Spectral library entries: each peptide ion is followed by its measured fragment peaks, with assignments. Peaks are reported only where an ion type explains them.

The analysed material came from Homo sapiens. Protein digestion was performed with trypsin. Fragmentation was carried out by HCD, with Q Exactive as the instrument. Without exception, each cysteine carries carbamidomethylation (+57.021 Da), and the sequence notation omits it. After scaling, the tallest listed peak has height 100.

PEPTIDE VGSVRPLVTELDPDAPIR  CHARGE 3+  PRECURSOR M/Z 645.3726
175.120 [23] y1
334.694 [45] y6^2+
456.299 [49] y4
499.298 [10] b5
571.323 [20] y5
668.379 [100] y6
709.443 [15] b7
783.410 [28] y7
787.442 [24] y14-18^2+
808.520 [33] b8
879.465 [13] y8-17
896.491 [11] y8
909.552 [13] b9
1038.611 [42] b10
1266.720 [25] b12
Match probability: 99%

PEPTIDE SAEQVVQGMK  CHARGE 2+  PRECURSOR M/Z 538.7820
84.045 [23] imm(E-18)
84.082 [30] imm(K-17)
101.073 [16] imm(Q)
102.056 [36] imm(E)
104.054 [4] imm(M)
129.104 [100] y1-18
130.088 [12] y1-17
131.083 [90] a2
132.084 [4] a2 isotope
141.067 [12] b2-18
147.114 [30] y1
159.078 [95] b2
278.159 [4] y2
285.158 [4] internal VQG
288.123 [12] b3
335.177 [33] y3
339.171 [15] internal EQV-18
357.181 [4] internal EQV
416.184 [12] b4
445.226 [12] y4-18
446.212 [15] y4-17
451.230 [5] y8-17^2+
463.242 [29] y4
515.258 [8] b5
562.307 [58] y5
644.346 [4] y6-17
661.375 [50] y6
772.401 [22] y7-17
789.437 [30] y7
900.463 [7] y8-18
912.426 [4] b9-18
918.481 [29] y8
Match probability: 99%

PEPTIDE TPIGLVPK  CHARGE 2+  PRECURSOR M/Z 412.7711
70.066 [47] imm(P)
72.082 [23] imm(V)
74.061 [14] a1
84.082 [15] imm(K-17)
86.097 [100] imm(L/I)
101.109 [2] imm(K)
129.104 [19] y1-18
130.087 [6] y1-17
147.115 [17] y1
171.115 [19] a2
181.101 [2] b2-18
183.152 [15] internal PI-28
197.131 [3] internal VP
199.111 [11] b2
211.148 [7] internal PI
226.160 [8] y2-18
244.169 [48] y2
268.170 [2] internal PIG
284.200 [3] a3
312.199 [2] b3
343.239 [3] y3
362.246 [36] y7^2+
381.255 [5] internal PIGL
480.323 [5] internal PIGLV
482.301 [3] b5
513.346 [19] y5
563.359 [2] b6-18
626.431 [10] y6
723.480 [3] y7
Match probability: 99%

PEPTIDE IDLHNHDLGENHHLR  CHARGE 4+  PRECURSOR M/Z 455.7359
175.120 [100] y1
201.126 [56] a2
213.135 [18] y3^2+
226.124 [20] y5^3+
229.120 [22] b2
281.663 [16] y4^2+
288.205 [29] y2
423.206 [19] b7^2+
425.266 [52] y3
479.747 [20] b8^2+
488.259 [37] y8^2+
493.577 [47] y12^3+
545.782 [18] y9^2+
562.317 [25] y4
569.608 [64] y14^3+
605.288 [20] y10-18^2+
614.301 [32] y10^2+
662.805 [26] y11-17^2+
862.419 [26] y7
Match probability: 99%